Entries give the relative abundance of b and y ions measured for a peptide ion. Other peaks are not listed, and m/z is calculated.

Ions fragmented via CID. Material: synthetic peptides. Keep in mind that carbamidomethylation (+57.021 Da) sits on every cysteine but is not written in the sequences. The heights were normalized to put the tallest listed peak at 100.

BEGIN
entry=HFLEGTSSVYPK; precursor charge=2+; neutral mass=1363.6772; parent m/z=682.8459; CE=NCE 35
#peak_mz	Intensity	Ion
244.166	15	y2+
285.135	46	b2+
398.219	7	b3+
407.229	12	y3+
479.735	1	b9++
506.297	2	y4+
527.261	15	b4+
584.283	2	b5+
593.329	4	y5+
609.793	1	b11++
614.316	3	y11++
772.362	3	b7+
781.409	3	y7+
838.430	29	y8+
859.394	1	b8+
958.463	11	b9+
967.473	38	y9+
1080.557	100	y10+
1121.526	43	b10+
1227.626	24	y11+
END

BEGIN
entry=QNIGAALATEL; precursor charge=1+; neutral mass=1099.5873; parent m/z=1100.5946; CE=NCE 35
#peak_mz	Intensity	Ion
356.193	2	b3+
484.251	2	b5+
546.313	6	y5+
555.289	7	b6+
617.350	4	y6+
668.373	17	b7+
688.388	3	y7+
739.410	28	b8+
745.409	8	y8+
840.457	30	b9+
858.493	16	y9+
969.500	100	b10+
END

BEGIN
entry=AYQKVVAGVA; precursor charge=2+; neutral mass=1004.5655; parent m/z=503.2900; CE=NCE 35
#peak_mz	Intensity	Ion
189.123	2	y2+
235.108	3	b2+
246.145	9	y3+
317.182	17	y4+
345.203	1	b6++
363.166	6	b3+
386.240	15	y8++
409.232	7	b8++
416.250	12	y5+
458.766	100	b9++
467.771	5	y9++
491.261	10	b4+
515.319	2	y6+
590.330	6	b5+
643.414	7	y7+
689.398	27	b6+
760.435	22	b7+
771.472	13	y8+
817.457	16	b8+
916.525	3	b9+
END

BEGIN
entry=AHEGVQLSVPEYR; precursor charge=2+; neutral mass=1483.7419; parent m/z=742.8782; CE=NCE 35
#peak_mz	Intensity	Ion
209.103	2	b2+
338.182	36	y2+
395.167	4	b4+
467.225	3	y3+
494.236	21	b5+
564.278	100	y4+
622.294	20	b6+
638.830	2	y11++
663.346	21	y5+
707.360	20	y12++
735.378	25	b7+
750.378	39	y6+
822.410	14	b8+
863.462	30	y7+
921.479	56	b9+
991.521	52	y8+
1018.532	2	b10+
1090.589	7	y9+
1147.611	51	y10+
1276.653	47	y11+
1310.638	3	b12+
END

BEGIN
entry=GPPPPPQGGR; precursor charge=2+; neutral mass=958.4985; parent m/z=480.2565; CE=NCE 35
#peak_mz	Intensity	Ion
155.081	10	b2+
252.134	11	b3+
306.167	3	y6++
349.187	3	b4+
354.693	1	y7++
403.219	100	y8++
451.746	2	y9++
611.326	5	y6+
708.379	33	y7+
805.432	41	y8+
END

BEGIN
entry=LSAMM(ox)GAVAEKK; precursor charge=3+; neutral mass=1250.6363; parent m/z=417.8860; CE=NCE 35
#peak_mz	Intensity	Ion
201.123	9	b2+
275.208	4	y2+
287.682	1	y5++
351.711	2	y7++
403.201	2	b4+
404.250	1	y3+
425.229	2	y8++
475.287	4	y4+
490.749	11	y9++
526.267	100	y10++
553.273	2	b11++
569.783	48	y11++
574.356	19	y5+
607.258	2	b6+
678.295	2	b7+
777.363	1	b8+
END